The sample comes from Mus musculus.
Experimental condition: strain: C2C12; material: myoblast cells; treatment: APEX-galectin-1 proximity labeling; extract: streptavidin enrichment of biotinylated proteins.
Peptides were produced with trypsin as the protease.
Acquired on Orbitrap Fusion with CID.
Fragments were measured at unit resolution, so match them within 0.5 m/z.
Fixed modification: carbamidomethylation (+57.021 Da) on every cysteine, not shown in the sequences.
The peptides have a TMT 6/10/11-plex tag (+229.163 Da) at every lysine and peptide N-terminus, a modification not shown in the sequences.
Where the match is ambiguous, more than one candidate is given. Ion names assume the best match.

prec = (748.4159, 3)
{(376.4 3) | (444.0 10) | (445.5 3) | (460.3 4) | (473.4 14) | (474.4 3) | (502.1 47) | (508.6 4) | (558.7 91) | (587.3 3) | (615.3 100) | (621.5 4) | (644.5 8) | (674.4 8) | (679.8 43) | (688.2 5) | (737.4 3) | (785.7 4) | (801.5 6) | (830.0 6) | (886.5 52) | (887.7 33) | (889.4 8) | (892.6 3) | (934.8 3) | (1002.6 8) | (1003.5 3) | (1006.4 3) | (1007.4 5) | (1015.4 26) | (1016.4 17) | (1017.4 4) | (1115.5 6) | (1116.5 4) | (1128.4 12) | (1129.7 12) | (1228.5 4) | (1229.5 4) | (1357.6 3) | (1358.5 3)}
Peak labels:
615.3 → b9++
886.5 → y8+
679.8 → b10++
1015.4 → y9+
1016.4 → y9+ iso1
1128.4 → y10+
444.0 → y8++
889.4 → b6+
1002.6 → b7+
674.4 → b4+
1115.5 → b8+
688.2 → y6+
1228.5 → b9+
621.5 → y11++
1229.5 → b9+ iso1
1116.5 → b8+ iso1
1357.6 → b10+
1003.5 → b7+ iso1
1358.5 → b10+ iso1
1006.4 → b16++
Putative peptide: ETTISQLLIEPTDLDIGR (0.90)
Modifications: only the fixed ones
Precursor error: -0.0 ppm
Share of listed intensity explained: 55%
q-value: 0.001
Neutral mass: 2242.226 Da
Residues whose order the peaks leave open: E1-I4, S5-Q6, P11-T12, D13-I16, G17-R18